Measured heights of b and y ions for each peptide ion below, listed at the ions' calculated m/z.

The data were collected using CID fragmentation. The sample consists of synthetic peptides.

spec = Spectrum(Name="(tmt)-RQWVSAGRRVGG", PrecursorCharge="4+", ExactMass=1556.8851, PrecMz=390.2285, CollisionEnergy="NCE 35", peak_mz=np.array([133.061, 193.639, 232.129, 257.669, 272.669, 286.835, 301.180, 336.699, 348.861, 350.708, 380.215, 400.242, 429.749, 442.928, 443.758, 475.951, 479.277, 494.958, 507.788, 514.330, 522.789, 585.838, 586.818]), int=np.array([0.030, 0.120, 0.010, 0.140, 0.010, 0.020, 0.010, 0.110, 0.010, 0.120, 0.890, 0.090, 0.570, 0.050, 0.160, 0.020, 0.060, 0.060, 0.060, 1.000, 0.300, 0.040, 0.100]), label=["y2", "b1++", "y3", "b2++", "y5++", "y9+++", "y6++", "y7++", "y10+++", "b3++", "y8++", "b4++", "y9++", "b9+++", "b5++", "b10+++", "b6++", "b11+++", "b7++", "b2", "y10++", "b8++", "y11++"])

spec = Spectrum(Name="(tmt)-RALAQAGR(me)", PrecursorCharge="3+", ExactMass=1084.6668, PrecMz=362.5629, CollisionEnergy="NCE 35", peak_mz=np.array([159.100, 189.135, 193.639, 223.130, 229.158, 246.156, 258.648, 285.700, 315.190, 317.193, 321.218, 350.709, 385.248, 386.271, 420.766, 445.252, 449.277, 457.308, 516.289, 570.393, 629.373, 641.430, 700.410, 769.488]), int=np.array([0.030, 0.300, 0.320, 0.050, 0.200, 0.370, 0.080, 0.350, 0.150, 1.000, 0.280, 0.210, 0.560, 0.090, 0.330, 0.610, 0.620, 0.300, 0.350, 0.060, 0.120, 0.040, 0.070, 0.010]), label=["y3++", "y1", "b1++", "y4++", "b2++", "y2", "y5++", "b3++", "y6++", "y3", "b4++", "y7++", "b5++", "b1", "b6++", "y4", "b7++", "b2", "y5", "b3", "y6", "b4", "y7", "b5"])

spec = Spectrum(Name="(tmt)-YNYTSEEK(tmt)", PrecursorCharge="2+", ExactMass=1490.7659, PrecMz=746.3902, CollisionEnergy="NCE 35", peak_mz=np.array([361.200, 376.276, 393.234, 411.724, 493.256, 505.318, 507.276, 550.277, 634.361, 670.340, 721.393, 771.387, 822.441, 858.419, 985.504, 987.462, 1099.547, 1116.505]), int=np.array([0.010, 0.680, 0.420, 0.020, 0.060, 0.570, 0.590, 0.130, 0.310, 0.710, 0.630, 0.350, 0.780, 0.230, 0.600, 0.620, 1.000, 0.860]), label=["y4++", "y1", "b1", "y5++", "y6++", "y2", "b2", "y7++", "y3", "b3", "y4", "b4", "y5", "b5", "y6", "b6", "y7", "b7"])

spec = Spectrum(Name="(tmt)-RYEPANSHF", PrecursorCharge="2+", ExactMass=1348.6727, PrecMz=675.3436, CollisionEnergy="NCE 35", peak_mz=np.array([303.145, 386.271, 390.177, 401.180, 423.737, 480.759, 482.712, 504.220, 524.275, 549.335, 575.257, 592.804, 678.377, 775.430, 846.467, 960.510, 964.416, 1047.542]), int=np.array([0.100, 0.090, 0.050, 0.010, 0.020, 0.050, 0.020, 0.040, 0.150, 0.120, 0.080, 1.000, 0.040, 0.010, 0.050, 0.130, 0.030, 0.170]), label=["y2", "b1", "y3", "y7++", "b5++", "b6++", "y8++", "y4", "b7++", "b2", "y5", "b8++", "b3", "b4", "b5", "b6", "y8", "b7"])

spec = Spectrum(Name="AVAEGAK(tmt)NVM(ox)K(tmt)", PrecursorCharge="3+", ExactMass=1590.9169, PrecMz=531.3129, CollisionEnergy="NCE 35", peak_mz=np.array([171.113, 242.150, 262.159, 311.693, 368.715, 371.193, 376.276, 428.214, 485.780, 499.251, 523.311, 547.344, 582.862, 608.831, 611.373, 622.380, 675.894, 711.413, 736.422, 856.509]), int=np.array([0.020, 0.010, 0.010, 0.090, 0.060, 0.060, 0.280, 0.190, 0.340, 0.170, 1.000, 0.110, 0.050, 0.090, 0.120, 0.110, 0.070, 0.160, 0.130, 0.030]), label=["b2", "b3", "y2++", "y3++", "y4++", "b4", "y1", "b5", "b8++", "b6", "y2", "y5++", "y6++", "b10++", "y7++", "y3", "y8++", "y9++", "y4", "b7"])

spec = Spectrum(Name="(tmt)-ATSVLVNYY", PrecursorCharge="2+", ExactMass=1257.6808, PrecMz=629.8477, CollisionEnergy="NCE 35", peak_mz=np.array([345.145, 459.187, 558.256, 588.355, 671.340, 701.440, 800.508, 914.551]), int=np.array([0.250, 0.450, 0.100, 0.150, 0.100, 0.400, 1.000, 0.650]), label=["y2", "y3", "y4", "b4", "y5", "b5", "b6", "b7"])

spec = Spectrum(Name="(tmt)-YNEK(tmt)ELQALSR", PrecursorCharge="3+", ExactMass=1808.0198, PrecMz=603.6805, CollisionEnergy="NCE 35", peak_mz=np.array([175.119, 188.121, 262.151, 375.235, 393.234, 446.272, 497.292, 507.276, 561.813, 574.331, 618.355, 636.319, 682.385, 687.415, 708.904, 774.445, 816.457, 817.961]), int=np.array([0.044, 0.011, 0.022, 0.056, 0.111, 0.089, 0.144, 0.089, 1.000, 0.111, 0.178, 0.200, 0.789, 0.289, 0.378, 0.667, 0.067, 0.600]), label=["y1", "y3++", "y2", "y3", "b1", "y4", "b4++", "b2", "b5++", "y5", "b6++", "b3", "b7++", "y6", "y10++", "b9++", "y7", "b10++"])

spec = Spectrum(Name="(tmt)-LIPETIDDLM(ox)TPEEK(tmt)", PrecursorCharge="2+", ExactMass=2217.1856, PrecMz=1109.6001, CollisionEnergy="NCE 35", peak_mz=np.array([343.254, 376.276, 456.338, 505.318, 553.391, 634.361, 661.821, 682.434, 718.363, 731.414, 768.887, 783.481, 832.461, 833.408, 881.935, 896.565, 938.477, 979.497, 1011.592, 1092.581, 1126.619, 1207.608, 1239.703, 1322.635, 1386.739, 1435.719, 1487.786, 1536.766, 1584.839, 1665.809, 1713.882, 1762.862, 1842.924, 1875.946]), int=np.array([0.390, 0.220, 1.000, 0.160, 0.010, 0.040, 0.010, 0.150, 0.030, 0.790, 0.020, 0.120, 0.340, 0.260, 0.030, 0.140, 0.060, 0.100, 0.420, 0.390, 0.360, 0.200, 0.120, 0.120, 0.050, 0.030, 0.060, 0.060, 0.010, 0.030, 0.020, 0.180, 0.010, 0.020]), label=["b1", "y1", "b2", "y2", "b3", "y3", "y9++", "b4", "y10++", "y4", "y11++", "b5", "y5", "y12++", "y13++", "b6", "y14++", "y6", "b7", "y7", "b8", "y8", "b9", "y9", "b10", "y10", "b11", "y11", "b12", "y12", "b13", "y13", "b14", "y14"])

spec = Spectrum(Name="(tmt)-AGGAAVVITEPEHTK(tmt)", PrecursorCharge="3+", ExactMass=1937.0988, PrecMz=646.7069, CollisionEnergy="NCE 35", peak_mz=np.array([301.207, 307.695, 372.216, 376.276, 415.250, 420.742, 477.323, 486.287, 535.788, 557.324, 592.330, 614.382, 656.393, 726.917, 731.399, 743.425, 755.461, 781.922, 790.946, 819.457, 840.478, 868.545, 969.593, 1070.568, 1098.636, 1183.652, 1324.731]), int=np.array([0.010, 0.200, 0.020, 0.190, 0.010, 0.680, 0.350, 0.050, 0.180, 0.230, 0.100, 0.180, 0.670, 0.010, 0.170, 0.070, 0.590, 0.120, 0.020, 0.020, 1.000, 0.220, 0.200, 0.150, 0.300, 0.030, 0.040]), label=["b1", "y3++", "y4++", "y1", "b3", "y5++", "y2", "b4", "y7++", "b5", "y8++", "y3", "b6", "y11++", "b13++", "y4", "b7", "b14++", "y13++", "y14++", "y5", "b8", "b9", "y7", "b10", "y8", "b12"])

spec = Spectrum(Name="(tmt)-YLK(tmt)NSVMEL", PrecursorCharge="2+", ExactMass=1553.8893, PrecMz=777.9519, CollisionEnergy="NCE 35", peak_mz=np.array([393.234, 489.313, 506.318, 532.829, 582.363, 647.883, 712.405, 863.576, 977.618, 1049.586, 1064.651, 1162.670, 1163.719, 1294.759]), int=np.array([0.060, 0.090, 0.030, 0.170, 0.300, 0.540, 1.000, 0.030, 0.020, 0.060, 0.020, 0.060, 0.070, 0.010]), label=["b1", "b4++", "b2", "b5++", "b6++", "b7++", "b8++", "b3", "b4", "y7", "b5", "y8", "b6", "b7"])

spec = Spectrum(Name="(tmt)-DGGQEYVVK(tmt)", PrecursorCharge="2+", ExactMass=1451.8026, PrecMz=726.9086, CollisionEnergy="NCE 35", peak_mz=np.array([345.197, 376.276, 402.219, 459.240, 475.344, 574.413, 587.299, 716.341, 737.476, 866.518, 879.405, 978.473, 994.577, 1051.599, 1077.541, 1108.620]), int=np.array([0.340, 0.980, 0.100, 0.140, 0.770, 0.420, 0.340, 0.780, 0.590, 0.290, 0.690, 1.000, 0.070, 0.120, 0.960, 0.600]), label=["b1", "y1", "b2", "b3", "y2", "y3", "b4", "b5", "y4", "y5", "b6", "b7", "y6", "y7", "b8", "y8"])

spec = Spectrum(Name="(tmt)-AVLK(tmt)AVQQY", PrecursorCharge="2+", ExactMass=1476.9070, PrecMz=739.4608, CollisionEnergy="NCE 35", peak_mz=np.array([301.207, 310.140, 400.276, 435.812, 438.198, 471.331, 513.360, 520.865, 584.895, 648.924, 870.618, 941.655, 965.562, 1040.723, 1078.646, 1168.782, 1177.714]), int=np.array([0.100, 0.020, 0.120, 0.160, 0.020, 0.250, 0.090, 0.390, 0.820, 1.000, 0.120, 0.120, 0.140, 0.250, 0.150, 0.110, 0.110]), label=["b1", "y2", "b2", "b4++", "y3", "b5++", "b3", "b6++", "b7++", "b8++", "b4", "b5", "y6", "b6", "y7", "b7", "y8"])

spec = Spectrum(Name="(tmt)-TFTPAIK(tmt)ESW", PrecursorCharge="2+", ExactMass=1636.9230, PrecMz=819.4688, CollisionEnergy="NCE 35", peak_mz=np.array([331.218, 478.286, 530.305, 579.334, 580.829, 609.387, 673.908, 676.387, 717.424, 747.424, 778.430, 860.508, 891.514, 962.551, 1059.604, 1160.651, 1307.720]), int=np.array([0.200, 0.310, 0.040, 0.530, 0.190, 0.350, 0.860, 0.020, 0.610, 0.180, 0.240, 0.120, 0.090, 0.050, 1.000, 0.230, 0.200]), label=["b1", "b2", "y7++", "b3", "y8++", "b7++", "b8++", "b4", "b9++", "b5", "y4", "b6", "y5", "y6", "y7", "y8", "y9"])

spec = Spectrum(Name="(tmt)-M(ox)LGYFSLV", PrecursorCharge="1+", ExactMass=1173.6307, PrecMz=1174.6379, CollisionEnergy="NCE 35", peak_mz=np.array([377.206, 490.290, 547.311, 685.356, 710.374, 798.440, 857.443, 944.475, 1057.559]), int=np.array([0.040, 0.050, 0.030, 0.080, 0.190, 0.130, 0.340, 0.370, 1.000]), label=["b1", "b2", "b3", "y6", "b4", "y7", "b5", "b6", "b7"])